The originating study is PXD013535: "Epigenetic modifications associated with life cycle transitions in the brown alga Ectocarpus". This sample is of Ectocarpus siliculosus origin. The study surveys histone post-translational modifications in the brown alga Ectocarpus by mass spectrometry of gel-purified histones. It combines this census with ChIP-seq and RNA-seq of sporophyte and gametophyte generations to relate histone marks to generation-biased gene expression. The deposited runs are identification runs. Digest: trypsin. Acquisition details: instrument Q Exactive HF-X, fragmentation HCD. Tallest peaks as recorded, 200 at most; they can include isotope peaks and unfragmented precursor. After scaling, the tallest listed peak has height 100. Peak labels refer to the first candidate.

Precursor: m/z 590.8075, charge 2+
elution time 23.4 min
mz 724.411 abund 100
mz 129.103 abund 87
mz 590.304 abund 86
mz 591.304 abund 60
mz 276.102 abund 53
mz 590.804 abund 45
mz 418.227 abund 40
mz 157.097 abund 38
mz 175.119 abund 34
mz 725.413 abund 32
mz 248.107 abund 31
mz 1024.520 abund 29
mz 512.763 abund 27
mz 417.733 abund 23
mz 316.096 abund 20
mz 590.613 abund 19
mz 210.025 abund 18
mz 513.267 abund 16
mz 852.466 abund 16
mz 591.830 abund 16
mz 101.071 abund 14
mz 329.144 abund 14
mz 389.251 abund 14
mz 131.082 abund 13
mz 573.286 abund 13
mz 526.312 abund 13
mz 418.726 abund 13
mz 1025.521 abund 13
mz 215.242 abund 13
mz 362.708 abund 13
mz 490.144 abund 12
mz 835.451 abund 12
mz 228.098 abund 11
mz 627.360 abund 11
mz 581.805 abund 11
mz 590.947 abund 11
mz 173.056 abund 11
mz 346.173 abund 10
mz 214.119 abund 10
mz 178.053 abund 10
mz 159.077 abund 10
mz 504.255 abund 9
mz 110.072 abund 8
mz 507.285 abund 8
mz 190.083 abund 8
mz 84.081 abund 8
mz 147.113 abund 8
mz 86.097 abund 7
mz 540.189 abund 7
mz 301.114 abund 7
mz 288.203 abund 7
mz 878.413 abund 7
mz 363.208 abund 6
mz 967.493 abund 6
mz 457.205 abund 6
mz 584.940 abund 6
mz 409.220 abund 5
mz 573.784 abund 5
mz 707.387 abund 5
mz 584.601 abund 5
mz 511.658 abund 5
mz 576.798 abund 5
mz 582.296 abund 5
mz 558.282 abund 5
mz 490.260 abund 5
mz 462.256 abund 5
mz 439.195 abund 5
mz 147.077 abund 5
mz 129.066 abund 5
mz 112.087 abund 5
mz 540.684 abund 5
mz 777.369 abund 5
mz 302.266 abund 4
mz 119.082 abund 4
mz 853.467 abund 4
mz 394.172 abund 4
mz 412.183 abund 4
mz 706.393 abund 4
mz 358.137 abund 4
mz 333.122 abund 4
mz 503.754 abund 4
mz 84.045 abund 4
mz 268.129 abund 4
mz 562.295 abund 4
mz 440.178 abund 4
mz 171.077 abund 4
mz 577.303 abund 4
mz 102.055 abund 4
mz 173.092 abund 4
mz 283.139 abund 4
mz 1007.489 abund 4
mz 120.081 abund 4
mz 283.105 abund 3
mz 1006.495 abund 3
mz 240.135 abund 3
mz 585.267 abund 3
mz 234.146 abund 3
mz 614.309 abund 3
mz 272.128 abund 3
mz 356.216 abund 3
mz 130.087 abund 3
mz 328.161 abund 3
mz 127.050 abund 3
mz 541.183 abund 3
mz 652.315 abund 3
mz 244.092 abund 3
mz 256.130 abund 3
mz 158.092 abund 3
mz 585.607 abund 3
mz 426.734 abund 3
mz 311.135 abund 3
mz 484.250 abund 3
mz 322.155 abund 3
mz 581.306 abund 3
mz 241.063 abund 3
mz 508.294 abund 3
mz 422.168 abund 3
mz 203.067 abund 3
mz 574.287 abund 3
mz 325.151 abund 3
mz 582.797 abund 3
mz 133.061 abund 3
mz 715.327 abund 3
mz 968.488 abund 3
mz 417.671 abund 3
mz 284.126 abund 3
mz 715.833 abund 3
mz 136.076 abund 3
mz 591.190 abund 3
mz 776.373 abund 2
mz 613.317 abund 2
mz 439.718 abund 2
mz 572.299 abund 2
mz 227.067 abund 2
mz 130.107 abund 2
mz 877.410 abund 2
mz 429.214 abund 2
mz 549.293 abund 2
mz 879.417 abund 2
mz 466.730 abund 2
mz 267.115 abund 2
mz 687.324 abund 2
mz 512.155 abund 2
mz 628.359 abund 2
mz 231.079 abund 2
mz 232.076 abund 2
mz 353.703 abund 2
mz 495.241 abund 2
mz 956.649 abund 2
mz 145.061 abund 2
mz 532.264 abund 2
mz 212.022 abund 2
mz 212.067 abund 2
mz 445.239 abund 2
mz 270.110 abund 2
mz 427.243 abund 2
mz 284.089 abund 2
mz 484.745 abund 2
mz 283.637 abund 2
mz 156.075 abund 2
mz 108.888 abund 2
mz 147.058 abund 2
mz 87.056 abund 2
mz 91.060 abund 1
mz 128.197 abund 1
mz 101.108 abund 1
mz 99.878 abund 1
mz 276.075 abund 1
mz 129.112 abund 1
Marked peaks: 175.119 = y1; 288.203 = y2; 389.251 = y3; 526.312 = y4; 627.360 = y5; 724.411 = y6; 362.708 = y6++; 852.466 = y7; 426.734 = y7++; 967.493 = y8; 484.250 = y8++; 1024.520 = y9; 512.763 = y9++; 562.295 = y10++; 157.097 = b2; 214.119 = b3; 329.144 = b4; 457.205 = b5; 1006.495 = b10; 503.754 = b10++; 158.092 = y1-NH3; 508.294 = y4-H2O; 706.393 = y6-H2O; 707.387 = y6-NH3; 353.703 = y6-H2O++; 835.451 = y7-NH3; 417.733 = y7-H2O++; 418.227 = y7-NH3++; 1007.489 = y9-NH3; 504.255 = y9-NH3++; 311.135 = b4-H2O; 439.195 = b5-H2O; 440.178 = b5-NH3; 495.241 = b10-NH3++; 129.103 = a2; 581.805 = precursor-H2O++; 582.296 = precursor-NH3++; 590.804 = precursor++; 145.061 = internal GD-CO; 173.056 = internal GD; 244.092 = internal DQ; 301.114 = internal GDQ; 84.045 = imm(Q-NH3); 86.097 = imm(L/I); 101.071 = imm(Q); 110.072 = imm(H); 112.087 = imm(R-NH3); 130.107 = a2 13C; 363.208 = y6++ 13C; 418.726 = y7-NH3++ 13C; 513.267 = y9++ 13C; 582.797 = precursor-NH3++ 13C; 591.304 = precursor++ 13C; 628.359 = y5 13C; 725.413 = y6 13C; 853.467 = y7 13C; 968.488 = y8 13C; 1025.521 = y9 13C
Top candidate: GVGDQPTHTIR
Estimated confidence: 99%
Mods: none | Elemental formula: C49H81N17O17 | Calculated monoisotopic mass: 1179.5996 Da | Species: Ectocarpus siliculosus | Precursor neutral mass: 1179.600 Da